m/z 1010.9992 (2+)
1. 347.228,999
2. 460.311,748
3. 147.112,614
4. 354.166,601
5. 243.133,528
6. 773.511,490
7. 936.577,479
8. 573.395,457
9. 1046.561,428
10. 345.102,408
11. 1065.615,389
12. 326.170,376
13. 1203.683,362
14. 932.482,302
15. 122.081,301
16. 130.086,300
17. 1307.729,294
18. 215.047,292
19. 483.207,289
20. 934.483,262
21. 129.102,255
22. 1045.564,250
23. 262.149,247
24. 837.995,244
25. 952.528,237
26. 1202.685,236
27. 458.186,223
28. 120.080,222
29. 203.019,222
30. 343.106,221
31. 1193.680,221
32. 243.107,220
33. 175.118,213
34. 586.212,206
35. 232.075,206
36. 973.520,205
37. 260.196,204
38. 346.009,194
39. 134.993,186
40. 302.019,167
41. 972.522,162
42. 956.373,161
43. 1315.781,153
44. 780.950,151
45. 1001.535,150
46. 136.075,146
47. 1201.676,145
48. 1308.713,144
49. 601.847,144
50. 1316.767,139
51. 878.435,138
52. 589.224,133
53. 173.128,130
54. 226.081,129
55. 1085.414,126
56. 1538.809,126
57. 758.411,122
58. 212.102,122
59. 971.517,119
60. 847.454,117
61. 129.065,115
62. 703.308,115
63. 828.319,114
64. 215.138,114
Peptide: (-17.03)-QEIECQNQEYSLLLSIK (0.99)
Elemental formula: C88H141N21O31S
Calculated mass: 2019.9823 Da
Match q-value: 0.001
Source protein: Keratin, type I cytoskeletal 9 (KRT9, P35527)
Residues: 428-444
Protein's organism: Homo sapiens
Precursor neutral mass: 2019.984 Da
Order not shown by the fragments: Q1-I3, S11-L12
Labelled peaks: 147.112 [y1+ +K], 260.196 [y2+ +I], 347.228 [y3+ +S], 460.311 [y4+ +L], 573.395 [y5+ +L], 773.511 [y7+ +SL], 936.577 [y8+ +Y], 1065.615 [y9+ +E], 1193.680 [y10+ +Q], 1307.729 [y11+ +N], 354.166 [b3+ +(-17.03)-QEI], 483.207 [b4+ +E], 586.212 [b5+ +C], 828.319 [b7+ +QN], 956.373 [b8+ +Q], 1085.414 [b9+ +E], 129.102 [y1-H2O+], 130.086 [y1-NH3+], 326.170 [a3+], 215.138 [internal-EI-CO], 232.075 [internal-CQ], 243.107 [internal-QN], 243.133 [internal-EI], 136.075 [imm(Y)]

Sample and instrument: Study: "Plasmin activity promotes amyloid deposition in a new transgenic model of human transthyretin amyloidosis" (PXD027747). Species of origin: Mus musculus. The digesting enzyme was trypsin. Precursors were fragmented using HCD; instrument: Q Exactive.